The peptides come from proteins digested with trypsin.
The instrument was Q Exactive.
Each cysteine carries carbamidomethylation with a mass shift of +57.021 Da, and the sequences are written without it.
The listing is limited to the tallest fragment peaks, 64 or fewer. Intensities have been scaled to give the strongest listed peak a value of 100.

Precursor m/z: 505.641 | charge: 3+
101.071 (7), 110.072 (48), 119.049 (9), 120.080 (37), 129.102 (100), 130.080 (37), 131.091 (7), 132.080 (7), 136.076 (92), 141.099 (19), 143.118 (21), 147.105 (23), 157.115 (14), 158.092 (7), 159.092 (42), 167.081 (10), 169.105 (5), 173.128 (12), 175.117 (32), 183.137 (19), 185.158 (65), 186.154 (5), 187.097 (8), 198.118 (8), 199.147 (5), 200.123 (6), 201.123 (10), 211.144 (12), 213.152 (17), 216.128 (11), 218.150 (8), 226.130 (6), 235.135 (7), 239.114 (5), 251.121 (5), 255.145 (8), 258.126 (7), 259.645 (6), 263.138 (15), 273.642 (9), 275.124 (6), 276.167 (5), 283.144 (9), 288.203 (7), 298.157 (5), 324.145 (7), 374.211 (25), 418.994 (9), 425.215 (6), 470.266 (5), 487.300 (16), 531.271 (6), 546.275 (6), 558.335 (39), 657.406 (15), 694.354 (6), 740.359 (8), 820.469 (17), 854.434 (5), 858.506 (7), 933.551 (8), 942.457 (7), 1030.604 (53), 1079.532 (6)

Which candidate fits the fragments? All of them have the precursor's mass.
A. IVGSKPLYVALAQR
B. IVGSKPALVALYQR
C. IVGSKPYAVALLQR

A, which is IVGSKPLYVALAQR. Matched b and y ions per candidate: 9 for A, 3 for B and 3 for C.

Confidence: high
Peak annotations:
y1 175.117
y3 374.211
y4 487.300
y5 558.335
y6 657.406
y7 820.469
y8 933.551
y9 1030.604
b8 858.506
y1-NH3 158.092
y4-NH3 470.266
imm. Q 101.071
imm. Y 136.076